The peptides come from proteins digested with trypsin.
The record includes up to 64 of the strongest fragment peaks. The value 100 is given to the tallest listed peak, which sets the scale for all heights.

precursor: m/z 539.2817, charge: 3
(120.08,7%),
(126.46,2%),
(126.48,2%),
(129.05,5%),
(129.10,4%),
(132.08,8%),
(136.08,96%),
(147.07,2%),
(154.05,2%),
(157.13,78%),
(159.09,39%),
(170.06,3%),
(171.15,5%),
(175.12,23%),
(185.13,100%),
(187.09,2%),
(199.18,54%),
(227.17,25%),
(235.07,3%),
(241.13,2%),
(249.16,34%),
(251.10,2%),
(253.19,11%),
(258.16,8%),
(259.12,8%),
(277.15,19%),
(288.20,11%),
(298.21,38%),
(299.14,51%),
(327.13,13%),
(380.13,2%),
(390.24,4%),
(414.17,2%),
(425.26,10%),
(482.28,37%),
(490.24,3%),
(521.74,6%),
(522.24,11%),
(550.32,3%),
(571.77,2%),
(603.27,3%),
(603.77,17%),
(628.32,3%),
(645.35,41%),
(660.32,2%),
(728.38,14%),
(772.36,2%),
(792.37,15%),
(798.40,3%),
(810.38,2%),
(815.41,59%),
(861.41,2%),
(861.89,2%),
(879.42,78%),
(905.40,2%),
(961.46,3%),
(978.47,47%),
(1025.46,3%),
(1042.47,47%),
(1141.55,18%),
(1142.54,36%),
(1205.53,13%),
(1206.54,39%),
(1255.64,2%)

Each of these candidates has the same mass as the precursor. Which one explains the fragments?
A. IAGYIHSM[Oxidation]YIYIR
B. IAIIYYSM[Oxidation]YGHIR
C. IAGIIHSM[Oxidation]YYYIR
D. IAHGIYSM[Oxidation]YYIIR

Choice B (IAIIYYSM[Oxidation]YGHIR). b and y ions matched: 3 for A, 13 for B, 3 for C and 3 for D.

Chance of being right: 0.99
Annotation: 175.12: y1 +R, 288.20: y2 +I, 425.26: y3 +H, 482.28: y4 +G, 645.35: y5 +Y, 792.37: y6 +M[Oxidation], 879.42: y7 +S, 1042.47: y8 +Y, 521.74: y8^2, 1205.53: y9 +Y, 603.27: y9^2, 185.13: b2 +IA, 298.21: b3 +I, 628.32: y5-NH3, 728.38: y6-CH4SO, 815.41: y7-CH4SO, 861.41: y7-H2O, 978.47: y8-CH4SO, 1141.55: y9-CH4SO, 157.13: a2, 199.18: internal-II-CO, 227.17: internal-II, 235.07: internal-SM[Oxidation], 249.16: internal-IY-CO, 251.10: internal-YS, 277.15: internal-IY, 299.14: internal-YY-CO, 327.13: internal-YY, 390.24: internal-IIY, 414.17: internal-YYS, 136.08: Y immonium